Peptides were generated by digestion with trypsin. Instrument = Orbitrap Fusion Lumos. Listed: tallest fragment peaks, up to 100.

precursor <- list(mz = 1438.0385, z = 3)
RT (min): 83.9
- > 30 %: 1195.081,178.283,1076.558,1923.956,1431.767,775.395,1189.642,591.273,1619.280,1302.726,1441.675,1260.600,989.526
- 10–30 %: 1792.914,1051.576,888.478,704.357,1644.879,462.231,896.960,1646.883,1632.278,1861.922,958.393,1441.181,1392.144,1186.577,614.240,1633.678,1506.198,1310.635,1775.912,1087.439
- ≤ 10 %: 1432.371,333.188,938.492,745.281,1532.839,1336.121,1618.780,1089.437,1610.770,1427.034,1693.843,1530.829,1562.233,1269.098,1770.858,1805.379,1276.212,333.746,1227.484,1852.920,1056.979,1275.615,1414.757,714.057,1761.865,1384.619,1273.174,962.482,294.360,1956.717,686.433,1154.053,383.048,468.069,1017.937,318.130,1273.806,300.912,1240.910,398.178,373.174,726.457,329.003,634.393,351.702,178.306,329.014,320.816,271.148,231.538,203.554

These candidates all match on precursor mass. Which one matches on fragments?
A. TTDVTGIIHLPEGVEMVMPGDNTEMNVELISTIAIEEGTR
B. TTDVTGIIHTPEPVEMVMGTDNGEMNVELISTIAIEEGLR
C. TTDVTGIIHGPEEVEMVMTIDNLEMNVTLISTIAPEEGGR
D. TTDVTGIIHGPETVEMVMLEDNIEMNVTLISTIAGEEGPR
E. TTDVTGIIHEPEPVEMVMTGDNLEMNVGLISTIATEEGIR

Answer: A

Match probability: 99%
Peak labels:
ion	m/z
y22 2+	1195.08
y10	1076.56
b18	1923.96
y13	1431.77
y7	775.40
y11	1189.64
y5	591.27
y12	1302.73
b27 2+ isotope	1441.68
y23 2+	1260.60
y9	989.53
b17	1792.91
b10	1051.58
y8	888.48
y6	704.36
y15	1644.88
y4	462.23
b17 2+	896.96
b27 2+	1441.18
y22-NH3 2+	1186.58
PGDNTE internal	614.24
y16	1775.91
prec-NH3 3+	1432.37
y3	333.19
b9	938.49
b30 2+	1618.78
b16	1693.84
y14	1530.83
b29 2+	1562.23
b24 2+	1269.10
b35-NH3 2+	1852.92
b18 2+	962.48
b22 2+	1154.05
b3	318.13
DVTG internal	373.17